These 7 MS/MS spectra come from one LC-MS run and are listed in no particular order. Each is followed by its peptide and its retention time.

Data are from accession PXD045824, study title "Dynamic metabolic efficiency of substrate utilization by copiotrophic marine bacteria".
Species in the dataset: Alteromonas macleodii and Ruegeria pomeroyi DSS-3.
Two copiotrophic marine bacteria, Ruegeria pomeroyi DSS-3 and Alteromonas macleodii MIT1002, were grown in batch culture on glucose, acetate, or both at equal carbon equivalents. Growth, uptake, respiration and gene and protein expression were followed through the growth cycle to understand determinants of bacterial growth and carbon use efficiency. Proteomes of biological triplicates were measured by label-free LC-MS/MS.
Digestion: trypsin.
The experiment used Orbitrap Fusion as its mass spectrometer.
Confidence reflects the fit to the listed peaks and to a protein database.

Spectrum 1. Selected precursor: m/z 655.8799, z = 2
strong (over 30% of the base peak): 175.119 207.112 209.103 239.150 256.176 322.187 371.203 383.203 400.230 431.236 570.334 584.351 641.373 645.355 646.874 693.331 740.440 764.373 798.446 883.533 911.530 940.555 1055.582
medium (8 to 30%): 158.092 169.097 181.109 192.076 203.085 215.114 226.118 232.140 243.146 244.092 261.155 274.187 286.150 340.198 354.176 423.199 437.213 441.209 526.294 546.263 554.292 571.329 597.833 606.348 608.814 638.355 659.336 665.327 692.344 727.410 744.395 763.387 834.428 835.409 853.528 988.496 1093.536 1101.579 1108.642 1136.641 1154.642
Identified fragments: 158.092 is y1-NH3; 169.097 is internal-PA; 175.119 is y1; 215.114 is y2-NH3; 226.118 is internal-PAG; 232.140 is y2; 239.150 is b2-NH3; 256.176 is b2; 286.150 is y3-NH3; 354.176 is b3-NH3; 371.203 is b3; 383.203 is y4-NH3; 400.230 is y4; 441.209 is b4-NH3; 554.292 is b5-NH3; 570.334 is y6; 597.833 is y12-NH3 2+; 606.348 is y12 2+; 641.373 is y7; 646.874 is p-H2O 2+; 740.440 is y8; 798.446 is b8; 853.528 is y9; 883.533 is a9; 911.530 is b9; 940.555 is y10; 1055.582 is y11; 1108.642 is a12; 1136.641 is b12
Peptide: VRDSIVAGIPAGR
Match confidence: 0.99
Eluted at 63.8 min

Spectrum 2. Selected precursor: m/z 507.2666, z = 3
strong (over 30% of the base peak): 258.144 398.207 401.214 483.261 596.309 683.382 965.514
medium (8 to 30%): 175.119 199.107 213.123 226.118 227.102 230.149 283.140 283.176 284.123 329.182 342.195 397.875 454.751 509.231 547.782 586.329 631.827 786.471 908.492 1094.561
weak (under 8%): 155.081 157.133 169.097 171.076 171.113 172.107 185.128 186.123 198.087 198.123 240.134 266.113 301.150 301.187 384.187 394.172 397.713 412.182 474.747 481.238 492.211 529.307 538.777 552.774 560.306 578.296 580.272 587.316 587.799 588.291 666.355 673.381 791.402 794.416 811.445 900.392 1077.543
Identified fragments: 155.081 is internal-GP; 157.133 is internal-LA-CO; 169.097 is internal-AP; 171.113 is internal-GL; 175.119 is y1; 185.128 is internal-LA; 186.123 is internal-GK; 198.123 is internal-PQ-CO; 199.107 is internal-PE-CO; 226.118 is internal-PQ; 227.102 is internal-PE; 230.149 is a3; 240.134 is b3-H2O; 258.144 is b3; 266.113 is internal-PEG-H2O; 283.140 is internal-GPQ; 283.176 is internal-PGK; 284.123 is internal-PEG; 301.187 is a4; 329.182 is b4; 342.195 is y6 2+; 384.187 is y3-NH3; 397.713 is y7-NH3 2+; 401.214 is y3; 412.182 is internal-EGPQ; 454.751 is y8 2+; 474.747 is y9-NH3 2+; 483.261 is y9 2+; 509.231 is internal-PEGPQ; 529.307 is y4; 538.777 is y10-H2O 2+; 547.782 is y10 2+; 586.329 is y5; 587.799 is y11-NH3 2+; 596.309 is y11 2+; 631.827 is y12 2+; 666.355 is y6-NH3; 683.382 is y6; 794.416 is y7-NH3; 811.445 is y7; 908.492 is y8; 965.514 is y9; 1094.561 is y10
Peptide: SGLAPEGPQPGKPER
Match confidence: 0.99
Eluted at 43.2 min

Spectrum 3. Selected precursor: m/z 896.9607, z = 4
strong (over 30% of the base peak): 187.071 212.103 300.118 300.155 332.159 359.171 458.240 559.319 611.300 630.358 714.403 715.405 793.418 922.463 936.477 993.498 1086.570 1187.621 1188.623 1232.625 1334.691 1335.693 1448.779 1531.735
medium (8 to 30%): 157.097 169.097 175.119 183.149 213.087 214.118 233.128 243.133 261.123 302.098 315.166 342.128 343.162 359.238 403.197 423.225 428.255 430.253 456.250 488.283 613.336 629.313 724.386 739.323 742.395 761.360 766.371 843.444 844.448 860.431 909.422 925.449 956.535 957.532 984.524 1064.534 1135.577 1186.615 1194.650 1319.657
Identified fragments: 175.119 is y1; 214.118 is internal-AAA; 300.118 is internal-PDS; 300.155 is internal-EGI; 302.098 is internal-DEG; 332.159 is internal-PYA; 343.162 is internal-AAAE; 359.171 is internal-PNF; 359.238 is y3; 403.197 is internal-PYAA; 458.240 is internal-PNFV; 488.283 is y4; 559.319 is y5; 611.300 is b6-H2O; 613.336 is internal-PLPYAA; 629.313 is b6; 630.358 is y6; 714.403 is a7; 724.386 is b7-H2O; 742.395 is b7; 766.371 is y15 2+; 793.418 is y7; 922.463 is y8; 984.524 is b9; 993.498 is y9; 1064.534 is y10; 1135.577 is y11; 1194.650 is b11; 1232.625 is y12; 1319.657 is y13; 1531.735 is y15
Peptide: ITIDEGIIEPLPYAAPNFVPDSPAAAEYAAEIAR
Match confidence: 0.99
Eluted at 134.2 min

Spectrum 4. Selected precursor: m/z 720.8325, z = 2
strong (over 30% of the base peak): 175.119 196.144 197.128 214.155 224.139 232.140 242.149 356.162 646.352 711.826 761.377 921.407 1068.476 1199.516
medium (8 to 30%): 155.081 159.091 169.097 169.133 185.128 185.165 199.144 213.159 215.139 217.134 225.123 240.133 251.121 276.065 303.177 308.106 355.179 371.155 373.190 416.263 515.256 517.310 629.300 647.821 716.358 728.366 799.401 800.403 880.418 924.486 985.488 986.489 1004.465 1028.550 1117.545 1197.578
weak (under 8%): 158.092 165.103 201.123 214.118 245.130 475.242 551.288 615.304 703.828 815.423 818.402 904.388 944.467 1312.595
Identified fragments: 158.092 is y1-NH3; 175.119 is y1; 185.128 is internal-LA; 197.128 is internal-TL-H2O; 214.155 is a2; 215.139 is internal-TL; 224.139 is b2-H2O; 225.123 is b2-NH3; 232.140 is y2; 242.149 is b2; 245.130 is internal-LM; 276.065 is internal-C(cam)D; 303.177 is y3; 308.106 is internal-FC(cam); 355.179 is b3-H2O; 356.162 is b3-NH3; 373.190 is b3; 416.263 is y4; 517.310 is y5; 646.352 is y6; 711.826 is p-H2O 2+; 761.377 is y7; 904.388 is y8-NH3; 921.407 is y8; 1068.476 is y9; 1199.516 is y10; 1312.595 is y11
Peptide: QLMFC(cam)DETLAGR
Match confidence: 0.99
Likely interfering peptide: EIGVETGGSNVQWAVNPADGR [z=3] - 515.256 is y5; 629.300 is y6; 728.366 is y7; 799.401 is y8; 985.488 is y9
Eluted at 89.2 min

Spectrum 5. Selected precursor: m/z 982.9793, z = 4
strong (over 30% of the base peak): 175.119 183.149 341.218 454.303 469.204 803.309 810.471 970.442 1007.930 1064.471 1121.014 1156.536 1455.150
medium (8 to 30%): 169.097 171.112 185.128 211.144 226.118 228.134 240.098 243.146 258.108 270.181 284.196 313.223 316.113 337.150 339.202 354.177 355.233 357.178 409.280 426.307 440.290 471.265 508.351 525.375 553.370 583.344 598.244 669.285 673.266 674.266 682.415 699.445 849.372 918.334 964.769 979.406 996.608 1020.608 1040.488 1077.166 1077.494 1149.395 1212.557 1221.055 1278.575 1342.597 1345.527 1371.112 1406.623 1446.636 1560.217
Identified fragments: 169.097 is internal-PA; 171.112 is b2; 175.119 is y1; 183.149 is internal-PL-CO; 185.128 is internal-AL; 211.144 is internal-PL; 226.118 is internal-QP; 228.134 is internal-GVA; 240.098 is internal-EQ-H2O; 258.108 is internal-EQ; 270.181 is b3; 284.196 is internal-VAL; 313.223 is a4; 316.113 is internal-DEA; 339.202 is internal-QPL; 341.218 is b4; 354.177 is internal-PAGQ; 355.233 is internal-ALIG; 357.178 is internal-VEQ; 426.307 is a5; 454.303 is b5; 469.204 is internal-PAGQD; 525.375 is a6; 553.370 is b6; 598.244 is internal-PAGQDE; 673.266 is y11 2+; 674.266 is y5; 682.415 is b7; 803.309 is y6; 810.471 is b8; 849.372 is y14 2+; 918.334 is y7; 970.442 is y26 3+; 1007.930 is y17 2+; 1020.608 is b10; 1040.488 is y28 3+; 1064.471 is y18 2+; 1121.014 is y19 2+; 1149.395 is y9; 1156.536 is y20 2+; 1221.055 is y21 2+; 1278.575 is y22 2+; 1342.597 is y23 2+; 1345.527 is y11; 1371.112 is y24 2+; 1406.623 is y25 2+; 1446.636 is y26-NH3 2+; 1455.150 is y26 2+; 1560.217 is y28 2+
Peptide: LGVALVEQPLPAGQDEALIGMERPVPVC(cam)ADESC(cam)HDR
Match confidence: 0.99
Eluted at 108.6 min

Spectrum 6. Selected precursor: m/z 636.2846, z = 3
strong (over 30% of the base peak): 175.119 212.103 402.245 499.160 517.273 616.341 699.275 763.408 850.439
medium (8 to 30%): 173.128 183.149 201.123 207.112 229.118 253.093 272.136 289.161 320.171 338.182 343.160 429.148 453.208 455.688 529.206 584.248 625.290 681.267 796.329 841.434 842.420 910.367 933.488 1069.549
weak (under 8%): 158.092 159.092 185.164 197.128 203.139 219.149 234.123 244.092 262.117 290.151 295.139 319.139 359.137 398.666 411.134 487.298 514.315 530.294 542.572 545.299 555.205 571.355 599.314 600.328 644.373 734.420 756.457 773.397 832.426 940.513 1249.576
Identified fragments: 158.092 is y1-NH3; 173.128 is a2; 175.119 is y1; 201.123 is b2; 212.103 is internal-PN; 229.118 is internal-DL; 253.093 is internal-HD; 272.136 is y2-NH3; 289.161 is y2; 320.171 is b3-H2O; 338.182 is b3; 343.160 is internal-DLN; 359.137 is internal-PNM(ox); 398.666 is b7 2+; 402.245 is y3; 453.208 is b4; 455.688 is b8 2+; 499.160 is internal-HDMD; 517.273 is y4; 529.206 is b9 2+; 584.248 is b5; 599.314 is y5-NH3; 616.341 is y5; 681.267 is b6-H2O; 699.275 is b6; 763.408 is y6; 796.329 is b7; 832.426 is y7-H2O; 850.439 is y7; 910.367 is b8
Peptide: SIHDMDPNM(ox)SFVDLNR
Match confidence: 0.99
Eluted at 82.5 min

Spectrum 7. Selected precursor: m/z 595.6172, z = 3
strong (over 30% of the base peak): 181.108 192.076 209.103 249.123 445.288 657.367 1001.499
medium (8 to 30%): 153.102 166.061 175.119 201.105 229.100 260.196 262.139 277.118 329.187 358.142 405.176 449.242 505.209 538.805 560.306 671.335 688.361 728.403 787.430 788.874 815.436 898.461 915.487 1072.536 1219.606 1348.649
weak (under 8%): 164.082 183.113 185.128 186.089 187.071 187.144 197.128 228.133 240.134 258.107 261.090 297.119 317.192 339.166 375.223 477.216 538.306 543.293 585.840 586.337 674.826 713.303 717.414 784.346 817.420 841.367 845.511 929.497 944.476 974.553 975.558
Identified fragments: 175.119 is y1; 181.108 is a2; 187.071 is internal-GE; 201.105 is internal-PM-CO; 209.103 is b2; 229.100 is internal-PM; 258.107 is internal-AGE; 261.090 is internal-ME; 317.192 is y3; 329.187 is y6 2+; 358.142 is internal-PME; 445.288 is y4; 505.209 is internal-PMEF; 543.293 is y5-NH3; 657.367 is y6; 674.826 is y13 2+; 713.303 is b6; 728.403 is y7; 784.346 is b7; 788.874 is y15 2+; 815.436 is y8; 841.367 is b8; 944.476 is y9; 1001.499 is y10; 1072.536 is y11; 1219.606 is y12; 1348.649 is y13
Peptide: AHPMEFAGESAPDKAAR
Match confidence: 0.99
Likely interfering peptide: FEQVQGQIDK [z=2] - 262.139 is y2; 277.118 is b2; 375.223 is y3; 405.176 is b3; 560.306 is y5; 688.361 is y6; 787.430 is y7; 915.487 is y8
Eluted at 51.3 min